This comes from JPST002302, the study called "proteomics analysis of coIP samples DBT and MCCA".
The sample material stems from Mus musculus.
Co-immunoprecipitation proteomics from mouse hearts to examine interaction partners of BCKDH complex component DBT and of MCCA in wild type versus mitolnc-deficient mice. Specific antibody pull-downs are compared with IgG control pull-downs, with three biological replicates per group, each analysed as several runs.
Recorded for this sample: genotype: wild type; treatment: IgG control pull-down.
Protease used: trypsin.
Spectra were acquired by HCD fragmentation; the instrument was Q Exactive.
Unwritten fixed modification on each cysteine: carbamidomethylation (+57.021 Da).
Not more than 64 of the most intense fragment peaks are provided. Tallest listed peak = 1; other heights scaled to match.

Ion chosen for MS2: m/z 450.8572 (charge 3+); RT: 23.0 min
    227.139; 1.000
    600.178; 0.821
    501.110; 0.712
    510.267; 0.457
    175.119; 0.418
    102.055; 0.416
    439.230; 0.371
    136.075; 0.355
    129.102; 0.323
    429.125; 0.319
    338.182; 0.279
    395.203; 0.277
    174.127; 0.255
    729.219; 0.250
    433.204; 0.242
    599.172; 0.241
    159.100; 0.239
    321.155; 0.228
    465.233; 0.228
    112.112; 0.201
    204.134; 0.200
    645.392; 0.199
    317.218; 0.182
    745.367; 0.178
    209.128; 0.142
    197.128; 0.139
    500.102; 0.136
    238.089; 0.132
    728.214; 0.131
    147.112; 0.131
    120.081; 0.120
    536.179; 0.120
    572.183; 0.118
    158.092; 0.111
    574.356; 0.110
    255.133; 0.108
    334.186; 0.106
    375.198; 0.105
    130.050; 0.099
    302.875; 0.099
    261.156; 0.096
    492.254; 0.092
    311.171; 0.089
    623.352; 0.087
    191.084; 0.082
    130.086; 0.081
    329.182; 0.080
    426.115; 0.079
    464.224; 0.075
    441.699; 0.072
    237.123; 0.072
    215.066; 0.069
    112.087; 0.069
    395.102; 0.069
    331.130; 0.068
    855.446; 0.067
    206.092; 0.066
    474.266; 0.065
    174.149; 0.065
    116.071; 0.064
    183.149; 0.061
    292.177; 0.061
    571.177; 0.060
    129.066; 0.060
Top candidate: M[Oxidation]ALDVEIATYR plus an iron(III) ion in place of three protons (+52.911 Da), site not determined
Confidence: strong
Organism: Mus musculus
Matched peaks: 102.055 imm E | 112.087 imm R-NH3 | 136.075 imm Y | 158.092 y1-NH3 | 175.119 y1 | 191.084 a2 | 321.155 y2-NH3 | 338.182 y2 | 439.230 y3 | 492.254 y4-H2O | 500.102 b4 | 510.267 y4 | 571.177 a5 | 599.172 b5 | 623.352 y5 | 728.214 b6